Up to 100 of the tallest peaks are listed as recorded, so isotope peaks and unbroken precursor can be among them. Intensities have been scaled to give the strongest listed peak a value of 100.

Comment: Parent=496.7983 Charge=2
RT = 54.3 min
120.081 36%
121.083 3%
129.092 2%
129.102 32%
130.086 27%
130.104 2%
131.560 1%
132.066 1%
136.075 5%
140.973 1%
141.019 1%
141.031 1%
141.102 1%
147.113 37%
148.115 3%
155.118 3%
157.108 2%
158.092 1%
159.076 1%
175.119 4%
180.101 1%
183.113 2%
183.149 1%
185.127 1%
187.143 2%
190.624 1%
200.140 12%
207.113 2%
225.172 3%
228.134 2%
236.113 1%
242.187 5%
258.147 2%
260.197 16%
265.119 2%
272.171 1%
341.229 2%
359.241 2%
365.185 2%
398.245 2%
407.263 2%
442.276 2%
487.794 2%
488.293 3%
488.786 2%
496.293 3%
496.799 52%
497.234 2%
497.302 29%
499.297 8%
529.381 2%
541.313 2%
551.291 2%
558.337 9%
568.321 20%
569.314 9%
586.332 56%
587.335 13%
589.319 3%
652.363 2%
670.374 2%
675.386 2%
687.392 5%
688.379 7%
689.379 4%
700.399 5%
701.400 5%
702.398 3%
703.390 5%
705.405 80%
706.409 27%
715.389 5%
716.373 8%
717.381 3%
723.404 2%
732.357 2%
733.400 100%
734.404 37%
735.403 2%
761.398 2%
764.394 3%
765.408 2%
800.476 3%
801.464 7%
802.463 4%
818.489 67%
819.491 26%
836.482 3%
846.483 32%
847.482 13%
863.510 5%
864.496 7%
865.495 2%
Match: RIATGSFLK, probability 99%
Formula: C45H77N13O12
Monoisotopic mass: 991.5815 Da
Precursor error: +0.6 ppm
Share of listed intensity explained: 82%
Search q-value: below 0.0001
Protein: Bifunctional phosphoribosylaminoimidazole carboxylase/phosphoribosylaminoimidazole succinocarboxamide synthetase (PAICS, P22234)
Species: Homo sapiens
Residues whose order the peaks leave open: none
Fragment annotation: 120.081: imm. F, 121.083: imm. F iso1, 129.102: y1-H2O, 130.086: y1-NH3, 130.104: y1-H2O iso1, 147.113: y1, 148.115: y1 iso1, 159.076: internal TG, 185.127: internal IA, 242.187: y2-H2O, 260.197: y2, 341.229: b3, 407.263: y3, 442.276: b4, 487.794: precursor-H2O++, 496.799: precursor++, 497.302: precursor++ iso1, 499.297: b5, 558.337: a6, 568.321: b6-H2O, 586.332: b6, 587.335: b6 iso1, 652.363: y6, 705.405: a7, 706.409: a7 iso1, 715.389: b7-H2O, 716.373: b7-NH3, 717.381: b7-NH3 iso1, 723.404: y7, 733.400: b7, 734.404: b7 iso1, 735.403: b7 iso2, 818.489: a8, 819.491: a8 iso1, 836.482: y8, 846.483: b8, 847.482: b8 iso1

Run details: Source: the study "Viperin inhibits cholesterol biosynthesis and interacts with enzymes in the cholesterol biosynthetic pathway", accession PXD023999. Biological source: Homo sapiens. Conditions of this sample: strain: HEK293T; material: cells; genotype: 3x-FLAG-viperin overexpression; treatment: anti-FLAG pull-down; extract: anti-FLAG immunoprecipitation. Protease: trypsin. Instrument = Orbitrap Fusion; fragmentation = HCD.